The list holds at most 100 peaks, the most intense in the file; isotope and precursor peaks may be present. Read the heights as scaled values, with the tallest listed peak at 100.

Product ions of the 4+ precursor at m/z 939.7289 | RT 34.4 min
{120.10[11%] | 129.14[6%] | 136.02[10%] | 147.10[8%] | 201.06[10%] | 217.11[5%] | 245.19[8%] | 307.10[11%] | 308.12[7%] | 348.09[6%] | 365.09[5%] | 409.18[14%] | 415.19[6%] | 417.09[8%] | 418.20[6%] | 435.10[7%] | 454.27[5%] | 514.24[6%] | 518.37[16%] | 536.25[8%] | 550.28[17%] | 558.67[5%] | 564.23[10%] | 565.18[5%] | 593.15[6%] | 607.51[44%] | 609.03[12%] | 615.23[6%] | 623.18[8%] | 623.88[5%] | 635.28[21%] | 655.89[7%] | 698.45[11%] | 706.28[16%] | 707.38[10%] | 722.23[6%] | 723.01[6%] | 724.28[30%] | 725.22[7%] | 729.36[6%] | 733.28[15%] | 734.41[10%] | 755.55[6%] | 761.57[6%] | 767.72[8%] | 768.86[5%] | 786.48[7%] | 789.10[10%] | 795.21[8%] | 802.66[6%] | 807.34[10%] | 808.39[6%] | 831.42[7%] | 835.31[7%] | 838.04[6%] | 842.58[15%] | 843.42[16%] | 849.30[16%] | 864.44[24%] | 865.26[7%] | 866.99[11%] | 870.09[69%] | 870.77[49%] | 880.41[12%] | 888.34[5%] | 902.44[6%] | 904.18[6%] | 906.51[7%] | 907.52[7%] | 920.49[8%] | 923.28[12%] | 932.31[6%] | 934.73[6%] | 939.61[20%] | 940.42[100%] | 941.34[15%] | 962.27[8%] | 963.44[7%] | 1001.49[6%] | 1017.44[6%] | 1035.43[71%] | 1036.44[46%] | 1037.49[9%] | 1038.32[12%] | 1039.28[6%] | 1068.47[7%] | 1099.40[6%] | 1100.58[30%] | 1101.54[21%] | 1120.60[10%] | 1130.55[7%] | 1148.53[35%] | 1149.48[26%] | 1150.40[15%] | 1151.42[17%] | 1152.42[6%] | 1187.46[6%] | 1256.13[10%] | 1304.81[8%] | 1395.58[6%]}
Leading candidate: AELLHAATLDIPPLTPLDDIHNPFIDQATSTQC(cam)K [0.99]
Modifications: carbamidomethylation on C33; Monoisotopic mass: 3754.8876 Da; Error: -0.3 ppm; Bonds covered: 21 of 33; Protein match: Guanylate kinase-associated protein mars (mars, Q7K3L1); Organism: Drosophila melanogaster; Order taken from the database: A1-E2, L3-H5, P13-T15, P16-D19, I20-N22, P23-F24, S30-T31
Ions assigned: 1035.43 b10, 870.09 y23^3+, 1036.44 b10 M+1, 1148.53 b11, 1100.58 y19^2+, 724.28 y6, 1149.48 b11 M+1, 635.28 b6, 1151.42 y10, 706.28 b7, 518.37 b10^2+, 409.18 b4-H2O, 1038.32 y9, 880.41 y15^2+, 923.28 y8, 120.10 imm F, 698.45 y12^2+, 307.10 y2, 201.06 b2, 1120.60 a11, 1256.13 y22^2+, 807.34 b8, 564.23 b5, 707.38 b7 M+1, 623.18 y5, 795.21 y7, 536.25 y4 or a5, 1304.81 y23^2+, 417.09 y3-H2O, 920.49 b9, 147.10 y1, 725.22 y6 M+1, 1130.55 b11-H2O, 435.10 y3, 1039.28 y9 M+1, 1395.58 y12, 902.44 b9-H2O, 808.39 b8 M+1, 1152.42 y10 M+1

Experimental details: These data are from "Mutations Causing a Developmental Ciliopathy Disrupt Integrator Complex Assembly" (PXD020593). Species listed for the study: Drosophila melanogaster and Homo sapiens. Enzyme used for proteolysis: trypsin. Spectra were acquired on Orbitrap Fusion. Fragment m/z values are accurate only to about 0.5.